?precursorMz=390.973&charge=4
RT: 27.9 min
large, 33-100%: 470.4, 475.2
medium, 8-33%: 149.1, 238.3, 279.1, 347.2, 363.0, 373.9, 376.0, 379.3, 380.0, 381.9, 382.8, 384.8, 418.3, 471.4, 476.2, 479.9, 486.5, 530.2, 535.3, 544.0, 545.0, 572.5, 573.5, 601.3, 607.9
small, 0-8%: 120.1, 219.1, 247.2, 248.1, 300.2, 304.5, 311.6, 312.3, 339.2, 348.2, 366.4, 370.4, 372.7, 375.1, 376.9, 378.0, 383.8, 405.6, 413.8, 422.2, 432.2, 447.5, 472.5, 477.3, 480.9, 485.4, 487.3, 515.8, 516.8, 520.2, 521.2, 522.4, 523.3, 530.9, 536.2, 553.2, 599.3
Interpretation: RGQC[Carbamidomethyl]VKPLFGAVTK 99%
Modifications: carbamidomethylation on C4; Chemical formula: C69H117N21O18S; Share of listed intensity explained: 46%; Backbone bonds with an ion: 7 of 13; Protein match: Fibrillin-1 (Fbn1, Q61554); Protein positions: 669-682; Residues whose order the peaks leave open: R1-C4, K6-L8, T13-K14
Peak assignments:
mz,ion
248.1,y2
347.2,y3
418.3,y4
475.2,y5
238.3,y5(2+)
530.2,y10(2+)
601.3,b5
470.4,b8(2+)
544.0,b9(2+)
363.0,b9(3+)
572.5,b10(2+)
607.9,b11(2+)
120.1,imm. F
476.2,y5 M+1

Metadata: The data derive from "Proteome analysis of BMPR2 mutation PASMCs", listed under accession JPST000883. The specimen is from Mus musculus. Conditions of this sample: material: pulmonary artery smooth muscle cells; treatment: hypoxia. Proteins were subjected to digestion with trypsin. Acquisition was done on Orbitrap Fusion ETD. Fragments were measured at unit resolution, so match them within 0.5 m/z.